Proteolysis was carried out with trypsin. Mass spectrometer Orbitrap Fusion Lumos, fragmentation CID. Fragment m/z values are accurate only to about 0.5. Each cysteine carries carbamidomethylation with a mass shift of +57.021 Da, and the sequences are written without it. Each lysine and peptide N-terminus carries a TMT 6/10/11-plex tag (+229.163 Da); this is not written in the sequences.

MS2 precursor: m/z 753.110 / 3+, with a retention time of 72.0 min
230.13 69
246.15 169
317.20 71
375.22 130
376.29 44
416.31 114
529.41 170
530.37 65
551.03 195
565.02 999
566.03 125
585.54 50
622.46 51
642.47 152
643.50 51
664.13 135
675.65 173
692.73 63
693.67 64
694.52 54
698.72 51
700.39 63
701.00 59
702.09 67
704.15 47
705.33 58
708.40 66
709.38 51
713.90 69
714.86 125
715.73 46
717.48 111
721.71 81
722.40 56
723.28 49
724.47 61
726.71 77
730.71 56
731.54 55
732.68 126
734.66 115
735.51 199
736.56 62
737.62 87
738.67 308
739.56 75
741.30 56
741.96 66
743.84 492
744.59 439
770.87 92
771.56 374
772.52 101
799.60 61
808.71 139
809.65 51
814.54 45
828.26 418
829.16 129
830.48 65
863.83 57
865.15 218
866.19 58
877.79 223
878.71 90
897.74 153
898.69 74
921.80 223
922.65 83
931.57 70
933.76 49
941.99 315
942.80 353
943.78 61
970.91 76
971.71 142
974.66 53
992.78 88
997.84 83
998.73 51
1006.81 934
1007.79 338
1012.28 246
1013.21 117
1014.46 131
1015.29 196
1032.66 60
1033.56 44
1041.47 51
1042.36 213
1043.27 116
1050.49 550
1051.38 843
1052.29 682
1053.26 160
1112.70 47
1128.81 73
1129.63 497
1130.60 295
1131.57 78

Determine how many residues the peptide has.
Number of residues: 16.

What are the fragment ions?
- y2, 246.15
- y3, 375.22
- y6, 717.48
- y7, 830.48
- y8, 931.57
- y9, 1032.66
- y10, 1129.63
- y11++, 743.84
- y12++, 808.71
- y13++, 865.15
- y14++, 921.80
- b1, 317.20
- b2, 416.31
- b3, 529.41
- b4, 642.47
- b5, 771.56
- b6, 1128.81
- b6++, 565.02
- b8++, 664.13
- b9++, 714.86
- b11++, 828.26
- b12++, 877.79
- b13++, 941.99
- b14++, 1006.81
- b15++, 1042.36
- y6-NH3, 700.39
- b14-H2O++, 997.84
- y3 M+1, 376.29
- b3 M+1, 530.37
- b4 M+1, 643.50
- b5 M+1, 772.52
- y9 M+1, 1033.56
- y10 M+1, 1130.60

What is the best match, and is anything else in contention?
1. SVLLEKPTTLNVEEAR, 0.99

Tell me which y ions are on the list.
y2, y3, y6, y7, y8, y9, y10, y11, y12, y13 and y14.

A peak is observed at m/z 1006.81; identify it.
The signal at m/z 1006.81 corresponds to b14++, namely the first 14 residues (SVLLEKPTTLNVEE), charge 2+.

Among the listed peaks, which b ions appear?
b1, b2, b3, b4, b5, b6, b8, b9, b11, b12, b13, b14 and b15.

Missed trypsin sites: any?
Missed sites: 0.